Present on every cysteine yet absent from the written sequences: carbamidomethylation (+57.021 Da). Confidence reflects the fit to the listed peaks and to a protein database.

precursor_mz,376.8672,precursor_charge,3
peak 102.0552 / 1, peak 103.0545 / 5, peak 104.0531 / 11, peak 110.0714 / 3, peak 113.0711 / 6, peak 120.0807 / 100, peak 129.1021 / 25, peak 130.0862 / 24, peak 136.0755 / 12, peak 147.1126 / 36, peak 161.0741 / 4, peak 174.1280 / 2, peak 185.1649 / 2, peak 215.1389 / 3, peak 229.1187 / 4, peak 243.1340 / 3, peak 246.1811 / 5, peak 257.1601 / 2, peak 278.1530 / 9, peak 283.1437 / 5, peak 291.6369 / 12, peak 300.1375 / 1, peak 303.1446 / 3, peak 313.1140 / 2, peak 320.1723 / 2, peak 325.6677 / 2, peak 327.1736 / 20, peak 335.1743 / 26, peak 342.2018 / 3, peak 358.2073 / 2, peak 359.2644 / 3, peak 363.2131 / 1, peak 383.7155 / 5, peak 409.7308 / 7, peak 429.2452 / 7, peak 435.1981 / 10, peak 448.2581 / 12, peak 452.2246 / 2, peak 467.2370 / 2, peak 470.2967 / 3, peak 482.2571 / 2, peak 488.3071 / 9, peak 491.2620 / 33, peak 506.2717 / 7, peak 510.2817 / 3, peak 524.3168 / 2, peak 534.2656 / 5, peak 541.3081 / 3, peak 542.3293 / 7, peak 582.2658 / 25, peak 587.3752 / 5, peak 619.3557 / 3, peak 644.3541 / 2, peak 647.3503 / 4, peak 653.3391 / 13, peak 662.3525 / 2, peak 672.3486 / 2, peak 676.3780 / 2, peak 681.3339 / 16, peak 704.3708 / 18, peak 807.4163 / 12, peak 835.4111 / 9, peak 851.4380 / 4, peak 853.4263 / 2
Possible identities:
  FYRDVLGMK (0.99)
Mods: none
Elemental formula: C52H81N13O13S
Calculated mass: 1127.5798 Da
Mass error: +0.0 ppm
Share of listed intensity explained: 68%
Bond coverage: 8 of 8
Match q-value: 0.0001
Protein's organism: Homo sapiens
Stretches of unproven order: none
Labelled peaks: imm. M (104.05), imm. F (120.08), y1-H2O (129.10), y1-NH3 (130.09), imm. Y (136.08), y1 (147.11), y2 (278.15), a2 (283.14), b4²⁺ (291.64), int YR (320.17), y3 (335.17), y7²⁺ (409.73), int YRD (435.20), y4 (448.26), b3 (467.24), y8-H2O²⁺ (482.26), y8²⁺ (491.26), int YRDV (534.27), b4 (582.27), a5 (653.34), y6 (662.35), b5 (681.33), b7 (851.44)

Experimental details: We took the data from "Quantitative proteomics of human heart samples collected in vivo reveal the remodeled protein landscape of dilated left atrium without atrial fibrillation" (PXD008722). Species: Homo sapiens. Sample conditions: material: right atrium biopsy; clinical group: mitral valve regurgitation; fraction: 5. The peptides come from proteins digested with trypsin. Measured on Q Exactive (HCD).